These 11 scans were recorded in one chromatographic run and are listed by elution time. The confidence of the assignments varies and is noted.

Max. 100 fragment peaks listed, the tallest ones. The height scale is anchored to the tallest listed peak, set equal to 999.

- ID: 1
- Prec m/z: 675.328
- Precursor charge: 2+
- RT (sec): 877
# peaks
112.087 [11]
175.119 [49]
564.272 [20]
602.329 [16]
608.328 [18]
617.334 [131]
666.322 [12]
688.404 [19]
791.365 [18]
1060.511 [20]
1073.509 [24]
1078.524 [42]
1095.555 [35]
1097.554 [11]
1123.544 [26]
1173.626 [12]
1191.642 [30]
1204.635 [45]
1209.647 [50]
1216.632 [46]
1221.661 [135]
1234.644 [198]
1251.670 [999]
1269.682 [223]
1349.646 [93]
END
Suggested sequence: [TMTpro]-RASS[Phospho]SGSASR
ID confidence: low, 55%
Other contenders: [TMTpro]-RAS[Phospho]SSGSASR - very low, 30%; other - very low, 15%
The peaks do not settle the modification site.
Identified fragments for the first candidate:
175.119  y1
564.272  y6
791.365  y9-H3PO4
688.404  b4-H3PO4
666.322  precursor-H2O++
1349.646  precursor
112.087  immonium R-NH3

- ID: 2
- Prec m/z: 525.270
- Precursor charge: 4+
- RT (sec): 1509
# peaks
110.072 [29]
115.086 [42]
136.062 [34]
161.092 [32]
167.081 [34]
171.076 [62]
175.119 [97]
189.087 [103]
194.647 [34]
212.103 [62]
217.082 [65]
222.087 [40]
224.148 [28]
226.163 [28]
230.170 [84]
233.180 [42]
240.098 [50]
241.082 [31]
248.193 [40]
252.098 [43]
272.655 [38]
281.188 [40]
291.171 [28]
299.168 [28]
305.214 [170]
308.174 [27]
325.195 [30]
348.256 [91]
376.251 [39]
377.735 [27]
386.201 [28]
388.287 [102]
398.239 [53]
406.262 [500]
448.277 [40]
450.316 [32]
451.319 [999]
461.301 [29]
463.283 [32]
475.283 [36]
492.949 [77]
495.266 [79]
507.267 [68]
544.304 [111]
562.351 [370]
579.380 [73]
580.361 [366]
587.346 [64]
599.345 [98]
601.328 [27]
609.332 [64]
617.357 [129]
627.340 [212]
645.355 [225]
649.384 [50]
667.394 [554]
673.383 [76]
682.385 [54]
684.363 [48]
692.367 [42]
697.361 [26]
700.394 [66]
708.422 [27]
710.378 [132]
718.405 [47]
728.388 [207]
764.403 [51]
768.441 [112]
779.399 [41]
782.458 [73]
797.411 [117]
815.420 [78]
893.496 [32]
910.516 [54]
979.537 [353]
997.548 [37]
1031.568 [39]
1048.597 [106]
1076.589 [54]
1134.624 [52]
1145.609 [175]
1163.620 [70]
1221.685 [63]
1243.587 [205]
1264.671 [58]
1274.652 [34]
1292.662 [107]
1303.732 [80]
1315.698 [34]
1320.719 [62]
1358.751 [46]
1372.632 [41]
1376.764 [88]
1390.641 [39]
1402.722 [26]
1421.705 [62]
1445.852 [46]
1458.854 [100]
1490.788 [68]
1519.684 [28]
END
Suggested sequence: [TMTpro]-SRPHQS[Phospho]PSEEQK[TMTpro]
ID confidence: medium, 80%
Other contenders: [TMTpro]-SRPHQSPS[Phospho]EEQK[TMTpro] - very low, 20%
The peaks do not settle the modification site.
Identified fragments for the first candidate:
451.319  y1
226.163  y1++
579.380  y2
708.422  y3
782.458  b4
910.516  b5
1390.641  b9
1519.684  b10
562.351  y2-NH3
893.496  b5-NH3
979.537  b6-H3PO4
1076.589  b7-H3PO4
1163.620  b8-H3PO4
1243.587  b8-H2O
1292.662  b9-H3PO4
1372.632  b9-H2O
1421.705  b10-H3PO4
110.072  immonium H
305.214  tag ion

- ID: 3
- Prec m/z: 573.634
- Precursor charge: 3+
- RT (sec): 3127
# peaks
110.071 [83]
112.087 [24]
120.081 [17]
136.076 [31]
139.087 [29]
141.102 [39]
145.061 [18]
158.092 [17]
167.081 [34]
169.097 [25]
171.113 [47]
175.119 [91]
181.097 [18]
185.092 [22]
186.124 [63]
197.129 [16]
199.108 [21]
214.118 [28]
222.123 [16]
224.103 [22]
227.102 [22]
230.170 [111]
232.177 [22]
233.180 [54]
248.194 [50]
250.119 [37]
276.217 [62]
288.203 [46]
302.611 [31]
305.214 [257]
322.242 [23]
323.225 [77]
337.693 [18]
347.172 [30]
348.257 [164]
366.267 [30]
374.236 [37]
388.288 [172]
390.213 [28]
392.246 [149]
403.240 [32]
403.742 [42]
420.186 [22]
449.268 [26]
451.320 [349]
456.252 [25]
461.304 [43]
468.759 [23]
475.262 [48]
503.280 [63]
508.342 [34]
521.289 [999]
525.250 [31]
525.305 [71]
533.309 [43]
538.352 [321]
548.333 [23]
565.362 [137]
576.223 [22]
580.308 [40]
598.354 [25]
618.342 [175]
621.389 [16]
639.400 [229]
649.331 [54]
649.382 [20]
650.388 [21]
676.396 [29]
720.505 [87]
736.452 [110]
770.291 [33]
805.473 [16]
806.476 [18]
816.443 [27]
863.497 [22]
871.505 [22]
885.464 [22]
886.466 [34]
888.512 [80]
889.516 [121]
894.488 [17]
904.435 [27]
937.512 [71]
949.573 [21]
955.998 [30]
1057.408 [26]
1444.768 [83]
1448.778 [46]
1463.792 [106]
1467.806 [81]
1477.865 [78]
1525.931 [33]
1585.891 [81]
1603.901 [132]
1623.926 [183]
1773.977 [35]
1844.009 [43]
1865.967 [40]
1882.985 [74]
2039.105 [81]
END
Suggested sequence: [TMTpro]-SEPPTS[Phospho]PTSK[TMTpro]
ID confidence: high, 99%
Other contenders: none
Bond coverage: 8 of 9
Identified fragments:
451.320  y1
538.352  y2
639.400  y3
736.452  y4
392.246  b1
521.289  b2
618.342  b3
816.443  b5
621.389  y3-H2O
805.473  y5-H3PO4
403.240  y5-H3PO4++
503.280  b2-H2O
885.464  b6-H3PO4
305.214  tag ion

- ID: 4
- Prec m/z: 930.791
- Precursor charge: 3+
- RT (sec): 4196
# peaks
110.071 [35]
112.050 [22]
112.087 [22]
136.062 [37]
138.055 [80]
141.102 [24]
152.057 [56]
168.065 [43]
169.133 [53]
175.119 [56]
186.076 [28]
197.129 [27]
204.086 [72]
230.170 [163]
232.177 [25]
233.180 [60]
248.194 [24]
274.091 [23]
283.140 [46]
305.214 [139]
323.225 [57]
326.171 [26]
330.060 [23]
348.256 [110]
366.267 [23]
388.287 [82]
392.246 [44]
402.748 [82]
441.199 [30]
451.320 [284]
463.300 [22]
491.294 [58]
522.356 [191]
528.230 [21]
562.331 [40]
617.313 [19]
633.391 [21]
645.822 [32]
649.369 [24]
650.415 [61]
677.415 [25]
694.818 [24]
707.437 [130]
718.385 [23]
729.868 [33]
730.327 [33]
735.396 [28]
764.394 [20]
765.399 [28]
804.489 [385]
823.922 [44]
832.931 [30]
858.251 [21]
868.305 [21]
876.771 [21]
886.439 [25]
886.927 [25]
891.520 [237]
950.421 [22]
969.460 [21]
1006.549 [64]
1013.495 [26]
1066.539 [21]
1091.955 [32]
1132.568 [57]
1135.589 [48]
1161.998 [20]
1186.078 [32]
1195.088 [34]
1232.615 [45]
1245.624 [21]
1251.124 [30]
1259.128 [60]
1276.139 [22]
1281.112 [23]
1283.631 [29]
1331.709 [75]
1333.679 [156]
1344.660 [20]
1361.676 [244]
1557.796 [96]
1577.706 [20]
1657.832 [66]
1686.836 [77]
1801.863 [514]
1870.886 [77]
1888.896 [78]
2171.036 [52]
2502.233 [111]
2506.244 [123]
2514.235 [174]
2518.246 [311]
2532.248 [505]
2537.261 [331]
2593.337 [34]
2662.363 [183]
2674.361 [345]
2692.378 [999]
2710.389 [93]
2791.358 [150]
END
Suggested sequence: [TMTpro]-WASS[Phospho]REETGAPVEDSPGQAK[TMTpro]
ID confidence: medium, 80%
Other contenders: [TMTpro]-WAS[Phospho]SREETGAPVEDSPGQAK[TMTpro] - very low, 15%; [TMTpro]-WASSREET[Phospho]GAPVEDSPGQAK[TMTpro] - very low, 5%
The peaks do not settle the modification site.
Identified fragments for the first candidate:
451.320  y1
522.356  y2
650.415  y3
707.437  y4
804.489  y5
402.748  y5++
891.520  y6
1006.549  y7
1135.589  y8
1331.709  y10
491.294  b1
562.331  b2
694.818  b9++
730.327  b10++
950.421  b14++
633.391  y3-NH3
718.385  b4-H3PO4
1132.568  b7-H3PO4
617.313  b8-H3PO4++
645.822  b9-H3PO4++
1361.676  b10-H3PO4
729.868  b11-H3PO4++
1557.796  b12-H3PO4
1686.836  b13-H3PO4
1801.863  b14-H3PO4
1888.896  b15-H3PO4
2171.036  b18-H3PO4
463.300  a1
283.140  int. PGQ
326.171  int. PVE
441.199  int. PVED
528.230  int. PVEDS
112.087  immonium R-NH3
305.214  tag ion

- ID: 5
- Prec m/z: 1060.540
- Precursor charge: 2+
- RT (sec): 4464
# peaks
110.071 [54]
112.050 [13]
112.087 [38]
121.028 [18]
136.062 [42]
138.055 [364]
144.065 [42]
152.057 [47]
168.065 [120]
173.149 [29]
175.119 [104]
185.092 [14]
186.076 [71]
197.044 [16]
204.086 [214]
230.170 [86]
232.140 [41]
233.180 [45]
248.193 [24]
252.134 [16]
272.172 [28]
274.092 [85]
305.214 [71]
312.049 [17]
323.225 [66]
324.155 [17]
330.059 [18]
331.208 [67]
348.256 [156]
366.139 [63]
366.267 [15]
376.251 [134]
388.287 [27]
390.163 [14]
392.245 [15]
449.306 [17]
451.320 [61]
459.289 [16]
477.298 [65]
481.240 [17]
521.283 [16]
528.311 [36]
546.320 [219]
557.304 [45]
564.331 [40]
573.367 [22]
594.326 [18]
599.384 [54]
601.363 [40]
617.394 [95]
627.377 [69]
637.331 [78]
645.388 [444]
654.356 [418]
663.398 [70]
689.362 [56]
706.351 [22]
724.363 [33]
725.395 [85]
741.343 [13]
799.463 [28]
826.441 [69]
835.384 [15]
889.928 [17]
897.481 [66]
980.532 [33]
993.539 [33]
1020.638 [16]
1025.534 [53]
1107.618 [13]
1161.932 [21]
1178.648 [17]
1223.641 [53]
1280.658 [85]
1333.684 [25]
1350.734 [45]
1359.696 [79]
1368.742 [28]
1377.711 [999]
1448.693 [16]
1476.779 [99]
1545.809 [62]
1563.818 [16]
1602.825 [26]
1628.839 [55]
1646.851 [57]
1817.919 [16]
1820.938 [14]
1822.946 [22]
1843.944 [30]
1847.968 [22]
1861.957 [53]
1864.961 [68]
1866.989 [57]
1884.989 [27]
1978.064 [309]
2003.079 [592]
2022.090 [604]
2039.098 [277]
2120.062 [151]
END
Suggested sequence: [TMTpro]-ATS[Phospho]VPGPTQATAPPEVGR
ID confidence: high, 99%
Other contenders: none
Bond coverage: 15 of 17
Identified fragments:
175.119  y1
232.140  y2
331.208  y3
557.304  y5
654.356  y6
725.395  y7
826.441  y8
897.481  y9
1025.534  y10
1223.641  y12
1280.658  y13
1377.711  y14
689.362  y14++
1476.779  y15
376.251  b1
477.298  b2
637.331  y6-NH3
1359.696  y14-H2O
1545.809  y16-H3PO4
1646.851  y17-H3PO4
459.289  b2-H2O
546.320  b3-H3PO4
645.388  b4-H3PO4
799.463  b6-H3PO4
1368.742  b12-H3PO4
1847.968  b17-H3PO4
348.256  a1
449.306  a2
2120.062  precursor
252.134  int. PGP
324.155  int. PPE
481.240  int. PGPTQ
112.087  immonium R-NH3
305.214  tag ion

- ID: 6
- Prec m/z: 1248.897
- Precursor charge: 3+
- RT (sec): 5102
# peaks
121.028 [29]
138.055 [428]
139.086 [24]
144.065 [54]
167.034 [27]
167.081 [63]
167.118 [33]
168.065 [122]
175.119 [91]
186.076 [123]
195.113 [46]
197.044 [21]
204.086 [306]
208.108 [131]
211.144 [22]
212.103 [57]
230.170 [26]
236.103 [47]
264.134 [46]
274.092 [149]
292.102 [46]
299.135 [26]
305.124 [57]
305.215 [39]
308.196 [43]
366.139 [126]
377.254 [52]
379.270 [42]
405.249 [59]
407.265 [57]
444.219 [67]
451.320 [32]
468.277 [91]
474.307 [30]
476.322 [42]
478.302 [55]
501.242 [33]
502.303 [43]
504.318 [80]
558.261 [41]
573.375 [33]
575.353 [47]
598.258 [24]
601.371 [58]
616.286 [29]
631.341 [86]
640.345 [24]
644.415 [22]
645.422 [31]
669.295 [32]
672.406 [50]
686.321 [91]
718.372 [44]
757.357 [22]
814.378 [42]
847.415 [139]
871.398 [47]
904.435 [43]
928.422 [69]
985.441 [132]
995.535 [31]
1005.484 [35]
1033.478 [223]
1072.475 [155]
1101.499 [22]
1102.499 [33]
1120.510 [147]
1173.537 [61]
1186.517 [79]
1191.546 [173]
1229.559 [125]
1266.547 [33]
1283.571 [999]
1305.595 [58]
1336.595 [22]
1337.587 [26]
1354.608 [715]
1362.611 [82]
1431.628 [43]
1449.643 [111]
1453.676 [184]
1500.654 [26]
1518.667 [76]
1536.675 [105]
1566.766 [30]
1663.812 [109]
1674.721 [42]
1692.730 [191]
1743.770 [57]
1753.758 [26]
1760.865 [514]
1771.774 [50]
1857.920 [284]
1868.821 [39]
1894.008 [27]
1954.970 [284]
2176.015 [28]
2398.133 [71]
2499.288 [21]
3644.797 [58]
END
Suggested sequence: [TMTpro]-YYSEGESAGGGSSSS[Phospho]PPPPLVAPNSGGGGAAGGGPGDR
ID confidence: fairly high, 85%
Other contenders: [TMTpro]-YYSEGESAGGGSSS[Phospho]SPPPPLVAPNSGGGGAAGGGPGDR - very low, 10%
The peaks do not settle the modification site.
Bond coverage: 32 of 37
Identified fragments for the first candidate:
175.119  y1
444.219  y4
501.242  y5
558.261  y6
686.321  y8
757.357  y9
814.378  y10
871.398  y11
928.422  y12
985.441  y13
1072.475  y14
1186.517  y15
1283.571  y16
1354.608  y17
1453.676  y18
1566.766  y19
1663.812  y20
1760.865  y21
1857.920  y22
1954.970  y23
468.277  b1
631.341  b2
718.372  b3
847.415  b4
904.435  b5
1033.478  b6
1120.510  b7
1191.546  b8
1305.595  b10
1362.611  b11
1449.643  b12
1536.675  b13
598.258  y7-NH3
669.295  y8-NH3
1266.547  y16-NH3
1336.595  y17-H2O
1337.587  y17-NH3
1102.499  b7-H2O
1173.537  b8-H2O
1431.628  b12-H2O
1518.667  b13-H2O
1692.730  b15-H3PO4
1005.484  a6
167.118  int. PP-CO
195.113  int. PP
211.144  int. PL
212.103  int. PN
299.135  int. PNS
308.196  int. PPL
405.249  int. PPPL
407.265  int. PPLV
478.302  int. PPLVA
502.303  int. PPPPL
504.318  int. PPPLV
575.353  int. PPPLVA
601.371  int. PPPPLV
305.215  tag ion

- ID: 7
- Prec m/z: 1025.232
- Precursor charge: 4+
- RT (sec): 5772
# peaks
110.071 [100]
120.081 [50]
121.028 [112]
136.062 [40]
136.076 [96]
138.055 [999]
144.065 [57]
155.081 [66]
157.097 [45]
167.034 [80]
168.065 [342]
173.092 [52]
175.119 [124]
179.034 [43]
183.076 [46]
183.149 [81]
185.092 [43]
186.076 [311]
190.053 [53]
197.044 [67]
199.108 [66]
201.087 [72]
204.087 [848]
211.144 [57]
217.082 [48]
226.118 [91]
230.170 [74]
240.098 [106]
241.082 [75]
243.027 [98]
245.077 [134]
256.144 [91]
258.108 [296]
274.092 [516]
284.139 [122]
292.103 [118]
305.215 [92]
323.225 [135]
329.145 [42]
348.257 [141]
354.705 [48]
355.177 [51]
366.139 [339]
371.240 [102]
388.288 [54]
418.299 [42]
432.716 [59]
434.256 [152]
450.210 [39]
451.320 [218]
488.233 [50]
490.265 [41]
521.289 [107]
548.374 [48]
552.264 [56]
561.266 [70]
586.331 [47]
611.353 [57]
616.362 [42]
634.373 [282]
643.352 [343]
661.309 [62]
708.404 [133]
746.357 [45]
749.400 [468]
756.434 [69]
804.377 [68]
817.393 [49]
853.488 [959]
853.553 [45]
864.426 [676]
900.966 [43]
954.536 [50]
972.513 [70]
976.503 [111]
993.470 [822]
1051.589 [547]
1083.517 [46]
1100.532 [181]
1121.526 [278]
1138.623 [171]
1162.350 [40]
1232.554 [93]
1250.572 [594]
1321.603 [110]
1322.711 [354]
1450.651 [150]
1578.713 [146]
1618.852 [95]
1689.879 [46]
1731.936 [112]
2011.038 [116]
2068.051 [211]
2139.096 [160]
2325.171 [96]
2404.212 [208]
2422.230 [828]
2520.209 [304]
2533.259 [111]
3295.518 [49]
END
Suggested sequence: [TMTpro]-ESLDDEQEAEQPWAGPSHAGGLS[Phospho]PSSPTPLGGSAPVR
ID confidence: fairly high, 95%
Other contenders: none
Bond coverage: 23 of 36
Identified fragments:
175.119  y1
371.240  y3
586.331  y6
643.352  y7
756.434  y8
853.488  y9
954.536  y10
1051.589  y11
1138.623  y12
1322.711  y14
1083.517  y23++
746.357  y24+++
2520.209  y26
434.256  b1
521.289  b2
634.373  b3
749.400  b4
864.426  b5
993.470  b6
1121.526  b7
1250.572  b8
1321.603  b9
1450.651  b10
1578.713  b11
1618.852  y18-H3PO4
1689.879  y19-H3PO4
2011.038  y22-H3PO4
2068.051  y23-H3PO4
2139.096  y24-H3PO4
2325.171  y25-H3PO4
2422.230  y26-H3PO4
616.362  b3-H2O
1232.554  b8-H2O
155.081  int. GP
157.097  int. PS-CO
173.092  int. EA-CO
183.076  int. EA-H2O
183.149  int. PL-CO
185.092  int. PS
199.108  int. PT
201.087  int. EA
211.144  int. PL
217.082  int. DE-CO
226.118  int. QP
240.098  int. EQ-H2O
245.077  int. DE
256.144  int. PW-CO
258.108  int. EQ
284.139  int. PW
329.145  int. QEA
355.177  int. PWA
450.210  int. PSHAG
110.071  immonium H
305.215  tag ion

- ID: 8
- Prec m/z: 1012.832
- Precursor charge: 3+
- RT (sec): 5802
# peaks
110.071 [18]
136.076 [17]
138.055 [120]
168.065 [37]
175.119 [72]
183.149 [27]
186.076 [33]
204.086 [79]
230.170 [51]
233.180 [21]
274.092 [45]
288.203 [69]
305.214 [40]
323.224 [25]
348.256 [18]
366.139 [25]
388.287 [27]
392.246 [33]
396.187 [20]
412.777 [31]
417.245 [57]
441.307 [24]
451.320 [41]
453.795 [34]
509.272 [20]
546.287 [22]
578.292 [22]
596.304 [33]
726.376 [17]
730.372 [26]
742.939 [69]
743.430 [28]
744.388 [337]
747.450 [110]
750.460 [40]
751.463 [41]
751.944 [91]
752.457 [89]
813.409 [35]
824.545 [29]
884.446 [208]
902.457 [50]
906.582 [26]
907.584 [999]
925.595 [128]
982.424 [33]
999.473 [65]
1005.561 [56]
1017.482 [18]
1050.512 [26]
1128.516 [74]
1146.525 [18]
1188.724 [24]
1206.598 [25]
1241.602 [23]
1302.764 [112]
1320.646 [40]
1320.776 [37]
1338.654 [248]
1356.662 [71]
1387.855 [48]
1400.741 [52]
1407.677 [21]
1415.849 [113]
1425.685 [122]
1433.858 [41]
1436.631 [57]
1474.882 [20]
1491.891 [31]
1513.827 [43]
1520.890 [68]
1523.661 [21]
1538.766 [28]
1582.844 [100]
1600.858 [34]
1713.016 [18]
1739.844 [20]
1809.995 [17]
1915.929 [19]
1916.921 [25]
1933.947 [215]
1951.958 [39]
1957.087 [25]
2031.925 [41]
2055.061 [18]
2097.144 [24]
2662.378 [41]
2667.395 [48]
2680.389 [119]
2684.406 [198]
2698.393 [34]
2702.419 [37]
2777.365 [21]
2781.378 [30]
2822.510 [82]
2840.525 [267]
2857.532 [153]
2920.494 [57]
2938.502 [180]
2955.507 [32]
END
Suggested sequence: [TMTpro]-SK[TMTpro]T[Phospho]PPSNLSPIEDAS[Phospho]PTEELR
ID confidence: high, 99%
Other contenders: none
Bond coverage: 12 of 20
Identified fragments:
175.119  y1
288.203  y2
417.245  y3
546.287  y4
744.388  y6
982.424  y8
1436.631  y12
1523.661  y13
2031.925  y18
392.246  b1
824.545  b2
412.777  b2++
1005.561  b3
1400.741  b7
1513.827  b8
1600.858  b9
2055.061  b13
726.376  y6-H2O
813.409  y7-H3PO4
884.446  y8-H3PO4
999.473  y9-H3PO4
1128.516  y10-H3PO4
1241.602  y11-H3PO4
1338.654  y12-H3PO4
1425.685  y13-H3PO4
1538.766  y14-H3PO4
1739.844  y16-H3PO4
1933.947  y18-H3PO4
907.584  b3-H3PO4
1188.724  b6-H3PO4
1302.764  b7-H3PO4
1415.849  b8-H3PO4
1582.844  b9-H2O
751.944  b9-H3PO4++
1713.016  b11-H3PO4
1957.087  b13-H3PO4
396.187  int. PPSN
509.272  int. PPSNL
596.304  int. PPSNLS
305.214  tag ion

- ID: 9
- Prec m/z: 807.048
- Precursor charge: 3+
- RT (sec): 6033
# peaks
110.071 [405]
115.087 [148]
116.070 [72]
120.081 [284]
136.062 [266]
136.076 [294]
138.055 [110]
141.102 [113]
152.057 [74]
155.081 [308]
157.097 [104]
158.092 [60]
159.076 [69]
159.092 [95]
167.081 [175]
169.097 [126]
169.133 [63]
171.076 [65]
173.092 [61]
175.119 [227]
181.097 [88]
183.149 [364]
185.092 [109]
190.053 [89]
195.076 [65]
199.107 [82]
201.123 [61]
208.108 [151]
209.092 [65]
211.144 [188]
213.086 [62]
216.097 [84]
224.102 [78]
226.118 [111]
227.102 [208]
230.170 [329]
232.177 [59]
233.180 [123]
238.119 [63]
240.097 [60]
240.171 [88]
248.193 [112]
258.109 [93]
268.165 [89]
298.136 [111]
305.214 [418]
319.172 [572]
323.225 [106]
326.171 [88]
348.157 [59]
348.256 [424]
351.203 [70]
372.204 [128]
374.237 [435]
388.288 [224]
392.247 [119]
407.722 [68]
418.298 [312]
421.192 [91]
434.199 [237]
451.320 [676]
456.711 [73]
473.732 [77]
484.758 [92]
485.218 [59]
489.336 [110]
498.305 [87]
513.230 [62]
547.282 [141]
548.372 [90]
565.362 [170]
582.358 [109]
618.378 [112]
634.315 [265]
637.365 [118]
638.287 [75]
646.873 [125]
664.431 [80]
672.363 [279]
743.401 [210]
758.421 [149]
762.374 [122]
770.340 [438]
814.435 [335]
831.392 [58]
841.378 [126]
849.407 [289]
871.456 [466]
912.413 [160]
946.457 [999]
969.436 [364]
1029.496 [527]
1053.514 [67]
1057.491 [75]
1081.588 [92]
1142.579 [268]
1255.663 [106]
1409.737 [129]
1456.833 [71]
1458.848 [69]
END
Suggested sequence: [TMTpro]-S[Phospho]PSGGAAGPLLT[Phospho]PSQSLDGSR
ID confidence: medium, 75%
Other contenders: [TMTpro]-SPS[Phospho]GGAAGPLLT[Phospho]PSQSLDGSR - very low, 25%
The peaks do not settle the modification site.
Identified fragments for the first candidate:
175.119  y1
319.172  y3
434.199  y4
547.282  y5
634.315  y6
762.374  y7
849.407  y8
946.457  y9
473.732  y9++
770.340  b5
841.378  b6
912.413  b7
969.436  b8
158.092  y1-NH3
209.092  y4-NH3++
831.392  y8-H2O
1029.496  y10-H3PO4
1142.579  y11-H3PO4
1255.663  y12-H3PO4
1409.737  y14-H3PO4
638.287  b3-H2O
672.363  b5-H3PO4
743.401  b6-H3PO4
814.435  b7-H3PO4
871.456  b8-H3PO4
1081.588  b10-H3PO4
226.118  int. AGP
268.165  int. GPL
305.214  tag ion

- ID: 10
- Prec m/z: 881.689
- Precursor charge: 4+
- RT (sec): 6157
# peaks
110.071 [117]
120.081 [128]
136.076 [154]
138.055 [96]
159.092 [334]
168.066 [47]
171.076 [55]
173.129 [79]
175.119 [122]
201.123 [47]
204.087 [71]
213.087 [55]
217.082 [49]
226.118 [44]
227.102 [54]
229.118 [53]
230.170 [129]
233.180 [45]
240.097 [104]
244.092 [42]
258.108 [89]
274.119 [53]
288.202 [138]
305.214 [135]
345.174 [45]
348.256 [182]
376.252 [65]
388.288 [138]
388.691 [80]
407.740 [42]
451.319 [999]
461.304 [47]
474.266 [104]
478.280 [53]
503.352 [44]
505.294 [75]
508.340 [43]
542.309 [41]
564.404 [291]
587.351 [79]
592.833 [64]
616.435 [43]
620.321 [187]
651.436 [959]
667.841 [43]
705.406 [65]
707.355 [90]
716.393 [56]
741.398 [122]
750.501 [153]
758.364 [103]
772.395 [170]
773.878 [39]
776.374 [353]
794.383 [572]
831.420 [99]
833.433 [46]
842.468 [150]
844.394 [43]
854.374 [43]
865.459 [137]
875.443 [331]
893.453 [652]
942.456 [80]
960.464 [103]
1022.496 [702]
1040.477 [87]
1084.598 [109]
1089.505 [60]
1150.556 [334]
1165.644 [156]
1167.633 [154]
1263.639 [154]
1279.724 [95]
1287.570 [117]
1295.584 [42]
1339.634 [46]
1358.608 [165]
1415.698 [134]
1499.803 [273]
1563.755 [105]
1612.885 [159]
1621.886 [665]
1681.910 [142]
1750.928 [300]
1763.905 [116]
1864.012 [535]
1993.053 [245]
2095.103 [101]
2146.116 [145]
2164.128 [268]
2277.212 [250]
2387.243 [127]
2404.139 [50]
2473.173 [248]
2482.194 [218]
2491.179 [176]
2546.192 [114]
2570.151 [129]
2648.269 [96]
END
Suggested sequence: [TMTpro]-AEDSSVEQLS[Phospho]TEIEPSREESWVSIK[TMTpro]
ID confidence: low, 55%
Other contenders: [TMTpro]-AEDSSVEQLST[Phospho]EIEPSREESWVSIK[TMTpro] - low, 40%
The peaks do not settle the modification site.
Identified fragments for the first candidate:
451.319  y1
564.404  y2
651.436  y3
750.501  y4
1621.886  y11
1750.928  y12
1864.012  y13
1993.053  y14
376.252  b1
505.294  b2
620.321  b3
707.355  b4
794.383  b5
893.453  b6
1022.496  b7
1150.556  b8
1263.639  b9
776.374  b5-H2O
875.443  b6-H2O
2570.151  b20-H2O
348.256  a1
865.459  a6
173.129  int. SI-CO
201.123  int. SI
217.082  int. ES
227.102  int. EP
229.118  int. VE
240.097  int. EQ-H2O
258.108  int. EQ
274.119  int. SW
159.092  immonium W
305.214  tag ion

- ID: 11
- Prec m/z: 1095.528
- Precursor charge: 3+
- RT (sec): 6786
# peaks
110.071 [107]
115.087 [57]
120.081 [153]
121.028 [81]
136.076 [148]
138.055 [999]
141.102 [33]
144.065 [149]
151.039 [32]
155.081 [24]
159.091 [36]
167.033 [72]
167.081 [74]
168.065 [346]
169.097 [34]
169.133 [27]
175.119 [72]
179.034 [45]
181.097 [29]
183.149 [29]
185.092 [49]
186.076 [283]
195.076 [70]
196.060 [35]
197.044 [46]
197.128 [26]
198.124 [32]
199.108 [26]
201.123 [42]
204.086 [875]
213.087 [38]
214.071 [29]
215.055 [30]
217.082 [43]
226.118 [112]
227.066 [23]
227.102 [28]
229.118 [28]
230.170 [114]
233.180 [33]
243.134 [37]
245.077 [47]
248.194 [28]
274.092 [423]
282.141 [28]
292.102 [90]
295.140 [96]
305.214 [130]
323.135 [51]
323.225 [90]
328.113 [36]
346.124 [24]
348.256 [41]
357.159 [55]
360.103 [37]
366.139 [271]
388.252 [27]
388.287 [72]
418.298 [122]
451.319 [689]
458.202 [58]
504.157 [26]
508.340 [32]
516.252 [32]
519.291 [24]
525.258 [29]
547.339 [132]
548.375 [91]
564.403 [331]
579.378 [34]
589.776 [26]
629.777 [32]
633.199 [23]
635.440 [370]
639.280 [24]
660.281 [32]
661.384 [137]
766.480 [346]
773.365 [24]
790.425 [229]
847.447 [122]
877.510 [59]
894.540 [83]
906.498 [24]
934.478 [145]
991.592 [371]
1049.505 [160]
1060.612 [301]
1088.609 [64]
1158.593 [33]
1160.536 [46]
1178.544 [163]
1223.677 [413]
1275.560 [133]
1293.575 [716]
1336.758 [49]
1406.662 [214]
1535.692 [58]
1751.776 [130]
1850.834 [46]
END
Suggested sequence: [TMTpro]-LENEGSDEDIETDVLYS[Phospho]PQMALK[TMTpro]
ID confidence: high, 99%
Other contenders: none
Bond coverage: 20 of 22
Identified fragments:
451.319  y1
564.403  y2
635.440  y3
766.480  y4
894.540  y5
991.592  y6
1158.593  y7
418.298  b1
547.339  b2
661.384  b3
790.425  b4
847.447  b5
934.478  b6
1049.505  b7
1178.544  b8
1293.575  b9
1406.662  b10
1535.692  b11
1751.776  b13
1850.834  b14
877.510  y5-NH3
1060.612  y7-H3PO4
1223.677  y8-H3PO4
1336.758  y9-H3PO4
1160.536  b8-H2O
1275.560  b9-H2O
198.124  int. PQ-CO
201.123  int. DI-CO
217.082  int. TD
226.118  int. PQ
227.066  int. DE-H2O
229.118  int. DI
243.134  int. IE
245.077  int. DE
328.113  int. ETD-H2O
346.124  int. ETD
357.159  int. PQM
360.103  int. DED
136.076  immonium Y
305.214  tag ion

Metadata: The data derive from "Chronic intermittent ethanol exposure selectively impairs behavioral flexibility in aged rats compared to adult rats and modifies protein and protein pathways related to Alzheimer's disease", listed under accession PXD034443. Sample from Rattus norvegicus. Recorded for this sample: material: hippocampus; time: aged (70 weeks old at start); extract: phosphopeptide enrichment; tmt mix: ethanol gavage and water gavage rats; fraction: 5. The sample was digested using trypsin. These spectra were measured on Q Exactive HF.